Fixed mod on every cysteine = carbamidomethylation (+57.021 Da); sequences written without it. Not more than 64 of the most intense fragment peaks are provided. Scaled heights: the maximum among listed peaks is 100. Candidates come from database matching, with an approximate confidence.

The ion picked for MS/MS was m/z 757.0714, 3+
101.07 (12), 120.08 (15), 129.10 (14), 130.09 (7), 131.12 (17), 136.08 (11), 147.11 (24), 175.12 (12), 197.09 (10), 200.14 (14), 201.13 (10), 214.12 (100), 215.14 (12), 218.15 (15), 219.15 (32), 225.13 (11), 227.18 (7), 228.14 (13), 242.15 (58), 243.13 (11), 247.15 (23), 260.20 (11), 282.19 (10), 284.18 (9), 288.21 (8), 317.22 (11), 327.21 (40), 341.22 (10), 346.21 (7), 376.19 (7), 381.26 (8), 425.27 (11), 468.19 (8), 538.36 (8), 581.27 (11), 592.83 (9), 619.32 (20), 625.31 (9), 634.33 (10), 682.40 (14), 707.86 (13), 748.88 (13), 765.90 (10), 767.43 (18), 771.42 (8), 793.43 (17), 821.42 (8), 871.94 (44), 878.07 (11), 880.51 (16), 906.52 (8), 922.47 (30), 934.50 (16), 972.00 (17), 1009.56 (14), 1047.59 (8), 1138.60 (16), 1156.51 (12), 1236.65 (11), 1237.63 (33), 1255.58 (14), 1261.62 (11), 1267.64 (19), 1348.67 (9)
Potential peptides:
* VNIVTPN(deam)GLVYDHNANMVVAK (good)
PTMs: deamidation on N7
Chemical formula: C100H161N27O31S
Error: +15.5 ppm
Intensity explained: 36%
Backbone bonds with an ion: 9 of 20
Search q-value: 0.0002
From protein: ATP synthase epsilon chain (atpC, A0AAW9JPK5)
Position in protein: 6-26
Species: Carnobacterium maltaromaticum
Observed mass: 2268.192 Da
Fragment ions: 129.10 y(1)-H2O | 130.09 y(1)-NH3 | 136.08 Y immonium | 147.11 y(1) | 197.09 b(2)-NH3 | 200.14 y(2)-H2O | 201.13 y(2)-NH3 | 214.12 b(2) | 218.15 y(2) | 317.22 y(3) | 327.21 b(3) | 765.90 y(14)++ | 871.94 y(16)++ | 922.47 y(17)++ | 972.00 y(18)++ | 1261.62 y(11)

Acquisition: Sample details: material: bacterial cells; medium: meat simulation medium; time: exponential growth phase. Protein cleavage by trypsin. The instrument was Q Exactive HF-X, and the fragmentation method was HCD.